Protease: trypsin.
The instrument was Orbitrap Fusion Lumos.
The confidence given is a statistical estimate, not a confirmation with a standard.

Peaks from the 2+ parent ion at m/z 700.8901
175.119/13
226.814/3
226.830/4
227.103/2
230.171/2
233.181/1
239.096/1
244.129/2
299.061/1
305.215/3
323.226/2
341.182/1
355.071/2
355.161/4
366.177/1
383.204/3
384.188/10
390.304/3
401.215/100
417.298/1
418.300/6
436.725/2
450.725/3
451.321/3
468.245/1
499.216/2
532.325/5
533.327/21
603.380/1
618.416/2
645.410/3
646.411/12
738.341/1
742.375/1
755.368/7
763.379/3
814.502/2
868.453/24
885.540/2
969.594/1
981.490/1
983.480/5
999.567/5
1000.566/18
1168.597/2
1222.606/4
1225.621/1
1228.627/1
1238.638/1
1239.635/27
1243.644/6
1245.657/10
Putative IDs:
1. [TMTpro]-IDLPAADPER	confident, 99%
PTMs: a TMTpro tag on the N-terminus
Elemental formula: C55[13C]7H102N14[15N]2O20
Theoretical neutral mass: 1399.7632 Da
Precursor error: +1.8 ppm
Intensity explained: 69%
Cleavages seen: 7 of 9
Measured neutral mass: 1399.766 Da
Identified fragments: y1 = 175.119; int. PE = 227.103; tag ion = 305.215; int. PAAD = 355.161; y3-H2O = 383.204; y3-NH3 = 384.188; a1 = 390.304; y3 = 401.215; b1 = 418.300; y4-NH3 = 499.216; b2 = 533.327; a3 = 618.416; b3 = 646.411; y7-NH3 = 738.341; y7 = 755.368; b5 = 814.502; y8 = 868.453; b6 = 885.540; y9 = 983.480; b7 = 1000.566